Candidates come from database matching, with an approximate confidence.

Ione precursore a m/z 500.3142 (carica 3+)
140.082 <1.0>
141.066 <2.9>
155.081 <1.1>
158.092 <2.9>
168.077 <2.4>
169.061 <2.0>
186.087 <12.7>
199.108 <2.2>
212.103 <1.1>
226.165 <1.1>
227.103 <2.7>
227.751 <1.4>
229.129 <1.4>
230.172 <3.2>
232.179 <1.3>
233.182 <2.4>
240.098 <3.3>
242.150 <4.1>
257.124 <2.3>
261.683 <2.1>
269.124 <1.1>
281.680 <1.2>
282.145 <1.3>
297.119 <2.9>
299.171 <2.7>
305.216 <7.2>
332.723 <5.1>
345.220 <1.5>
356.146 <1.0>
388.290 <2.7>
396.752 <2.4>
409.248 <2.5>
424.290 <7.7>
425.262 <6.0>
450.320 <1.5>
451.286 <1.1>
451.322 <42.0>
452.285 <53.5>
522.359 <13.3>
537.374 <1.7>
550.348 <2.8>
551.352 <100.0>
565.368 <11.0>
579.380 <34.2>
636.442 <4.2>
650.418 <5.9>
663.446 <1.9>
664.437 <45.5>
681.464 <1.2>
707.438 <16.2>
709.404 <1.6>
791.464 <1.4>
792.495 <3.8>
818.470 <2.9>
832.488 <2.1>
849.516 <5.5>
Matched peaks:
* 451.322 = y1
* 226.165 = y1^2+
* 522.359 = y2
* 261.683 = y2^2+
* 579.380 = y3
* 650.418 = y4
* 707.438 = y5
* 452.285 = b1
* 551.352 = b2
* 664.437 = b3
* 792.495 = b4
* 849.516 = b5
* 281.680 = y3-NH3^2+
* 818.470 = y6-NH3
* 832.488 = b5-NH3
* 424.290 = a1
* 636.442 = a3
* 158.092 = internal-QG-CO
* 186.087 = internal-QG
* 242.150 = internal-IQ
* 257.124 = internal-QGA
* 299.171 = internal-IQG
* 305.216 = cleaved tag
Candidate: (+304.21)-FVIQGAGAK(+304.21)
Conf.: 99%
Lower-ranked matches: none close
Mods: a TMTpro tag on the N-terminus and a TMTpro tag on K9
Precursor mass error: +2.9 ppm
Cleavages seen: 8 of 8
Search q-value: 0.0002
Protein: Stalled ribosome sensor GCN1 (GCN1, Q92616)
Taxon: Homo sapiens
Precursor neutral mass: 1497.921 Da
Order not shown by the fragments: none

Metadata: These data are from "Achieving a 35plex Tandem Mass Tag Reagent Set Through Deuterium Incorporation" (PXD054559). The sample under study is from Homo sapiens. Sample details: material: cells. The proteins were cleaved with trypsin. Fragmentation used: HCD.